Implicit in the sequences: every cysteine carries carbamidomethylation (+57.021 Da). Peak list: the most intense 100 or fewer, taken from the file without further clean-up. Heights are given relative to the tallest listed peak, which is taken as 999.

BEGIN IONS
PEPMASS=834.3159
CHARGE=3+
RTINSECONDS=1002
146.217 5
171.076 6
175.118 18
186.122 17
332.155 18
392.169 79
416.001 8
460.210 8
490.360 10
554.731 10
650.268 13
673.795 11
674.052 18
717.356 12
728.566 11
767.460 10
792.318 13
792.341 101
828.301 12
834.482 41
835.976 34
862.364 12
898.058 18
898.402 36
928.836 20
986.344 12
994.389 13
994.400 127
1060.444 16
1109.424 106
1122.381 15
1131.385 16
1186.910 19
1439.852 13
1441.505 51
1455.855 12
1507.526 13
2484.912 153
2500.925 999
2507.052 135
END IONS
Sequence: KLECNGENDCGDN(deam)SDERDCGR
How sure: good, 90%
Next best: none in contention
PTMs: deamidation on N13; Formula: C91H145N33O44S3; Calculated monoisotopic mass: 2499.9285 Da; Error: -1.1 ppm; Backbone bonds with an ion: 9 of 20; Protein's organism: Homo sapiens
Explained peaks: 175.12 y1, 332.16 y5 2+, 392.17 y3, 792.34 y6, 828.30 precursor-H2O 3+, 928.84 y16 2+, 994.40 y8, 1060.44 b9, 1109.42 y9, 1186.91 y20 2+, 1441.51 y12, 1507.53 b13, 2500.93 precursor

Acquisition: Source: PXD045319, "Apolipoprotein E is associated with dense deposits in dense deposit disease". In terms of species, the sample is from Homo sapiens. Sample conditions: material: laser-microdissected glomeruli (FFPE kidney biopsy); clinical group: dense deposit disease. The proteins underwent trypsin digestion.